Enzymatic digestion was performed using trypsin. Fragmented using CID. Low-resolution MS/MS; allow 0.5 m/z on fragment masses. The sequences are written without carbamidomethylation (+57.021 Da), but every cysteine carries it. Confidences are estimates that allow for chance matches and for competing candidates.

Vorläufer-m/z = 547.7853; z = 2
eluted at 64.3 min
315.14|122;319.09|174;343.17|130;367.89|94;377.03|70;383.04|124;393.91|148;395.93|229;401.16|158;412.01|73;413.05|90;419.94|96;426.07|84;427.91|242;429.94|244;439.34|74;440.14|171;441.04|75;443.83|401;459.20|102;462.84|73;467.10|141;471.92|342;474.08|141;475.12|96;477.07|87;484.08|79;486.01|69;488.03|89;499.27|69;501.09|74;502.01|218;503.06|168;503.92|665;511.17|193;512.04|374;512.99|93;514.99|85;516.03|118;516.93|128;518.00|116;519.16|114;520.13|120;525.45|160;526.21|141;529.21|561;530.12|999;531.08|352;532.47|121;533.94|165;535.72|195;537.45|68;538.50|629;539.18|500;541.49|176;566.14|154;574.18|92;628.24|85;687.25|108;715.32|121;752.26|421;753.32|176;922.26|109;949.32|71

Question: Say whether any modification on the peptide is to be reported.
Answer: The answer is no.

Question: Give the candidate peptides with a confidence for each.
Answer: ATGIWVYER
Estimated probability: 0.95

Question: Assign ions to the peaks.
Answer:
538.50: parent-H2O++
529.21: b5
752.26: y5
512.04: y8++
511.17: b5-H2O
753.32: y5 13C
566.14: y4
467.10: y3
343.17: b4
922.26: y7
628.24: b6
501.09: a5